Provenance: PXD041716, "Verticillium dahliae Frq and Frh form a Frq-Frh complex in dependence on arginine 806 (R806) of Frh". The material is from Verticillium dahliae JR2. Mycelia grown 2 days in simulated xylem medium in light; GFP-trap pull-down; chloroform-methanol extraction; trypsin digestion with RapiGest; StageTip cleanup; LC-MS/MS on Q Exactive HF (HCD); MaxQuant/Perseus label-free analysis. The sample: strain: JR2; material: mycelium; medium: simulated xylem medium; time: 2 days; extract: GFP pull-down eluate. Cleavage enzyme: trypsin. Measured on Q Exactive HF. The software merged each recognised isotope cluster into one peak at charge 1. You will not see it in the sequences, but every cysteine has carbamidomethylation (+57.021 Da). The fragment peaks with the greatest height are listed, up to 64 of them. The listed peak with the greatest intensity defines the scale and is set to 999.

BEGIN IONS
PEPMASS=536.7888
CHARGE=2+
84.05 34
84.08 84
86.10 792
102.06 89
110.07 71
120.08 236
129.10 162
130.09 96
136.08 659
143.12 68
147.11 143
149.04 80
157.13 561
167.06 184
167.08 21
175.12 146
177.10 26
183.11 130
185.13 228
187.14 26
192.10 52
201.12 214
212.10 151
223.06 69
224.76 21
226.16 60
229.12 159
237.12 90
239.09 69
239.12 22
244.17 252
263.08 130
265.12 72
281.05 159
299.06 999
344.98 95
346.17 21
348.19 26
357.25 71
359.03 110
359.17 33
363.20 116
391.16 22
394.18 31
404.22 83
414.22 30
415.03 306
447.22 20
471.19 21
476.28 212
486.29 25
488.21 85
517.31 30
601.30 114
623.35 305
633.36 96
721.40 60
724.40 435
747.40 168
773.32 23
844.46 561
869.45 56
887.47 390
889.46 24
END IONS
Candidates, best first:
* LDPNFELPK | 0.99
Modified residues: none | Chemical formula: C50H77N11O15 | Theoretical neutral mass: 1071.5601 Da | Matched intensity: 35% | Cleavages seen: 7 of 8 | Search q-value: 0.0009
Annotated peaks:
  147.11 y1
  244.17 y2
  357.25 y3
  486.29 y4
  633.36 y5
  747.40 y6
  844.46 y7
  229.12 b2
  129.10 y1-H2O
  130.09 y1-NH3
  226.16 y2-H2O
  414.22 y7-NH3++
  201.12 a2
  359.17 internal PNF
  488.21 internal PNFE
  601.30 internal PNFEL
  84.05 E-H2O immonium
  84.08 K-NH3 immonium
  86.10 L/I immonium
  102.06 E immonium
  120.08 F immonium